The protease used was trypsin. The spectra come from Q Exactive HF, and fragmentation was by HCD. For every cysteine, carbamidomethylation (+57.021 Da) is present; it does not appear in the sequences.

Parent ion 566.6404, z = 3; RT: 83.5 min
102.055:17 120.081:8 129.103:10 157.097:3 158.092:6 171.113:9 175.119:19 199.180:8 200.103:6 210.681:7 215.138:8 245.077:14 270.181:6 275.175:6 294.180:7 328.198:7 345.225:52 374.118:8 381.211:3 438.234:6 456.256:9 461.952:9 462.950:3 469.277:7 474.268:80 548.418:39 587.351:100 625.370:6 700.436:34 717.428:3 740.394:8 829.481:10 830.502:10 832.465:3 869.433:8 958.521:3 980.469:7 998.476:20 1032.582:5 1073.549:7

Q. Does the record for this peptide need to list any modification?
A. Nope.

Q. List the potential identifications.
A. IGVAQGVDEEIIEGLR 0.99

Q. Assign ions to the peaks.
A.
m/z 175.119: y1
m/z 345.225: y3
m/z 474.268: y4
m/z 587.351: y5
m/z 294.180: y5++
m/z 700.436: y6
m/z 829.481: y7
m/z 958.521: y8
m/z 1073.549: y9
m/z 171.113: b2
m/z 270.181: b3
m/z 469.277: b5
m/z 625.370: b7
m/z 740.394: b8
m/z 869.433: b9
m/z 998.476: b10
m/z 158.092: y1-NH3
m/z 328.198: y3-NH3
m/z 456.256: y4-H2O
m/z 980.469: b10-H2O
m/z 129.103: int(GV-CO)
m/z 157.097: int(GV)
m/z 200.103: int(AQ)
m/z 245.077: int(DE)
m/z 374.118: int(DEE)
m/z 102.055: immonium E

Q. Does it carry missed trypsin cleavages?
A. Missed sites: 0.

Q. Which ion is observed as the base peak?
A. m/z 587.351 is assigned as y5, that is, the last 5 residues (IEGLR), charge 1+.

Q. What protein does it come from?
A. Rubrerythrin (Rr) (CD630_14740, Q18BZ4), residues 47 to 62.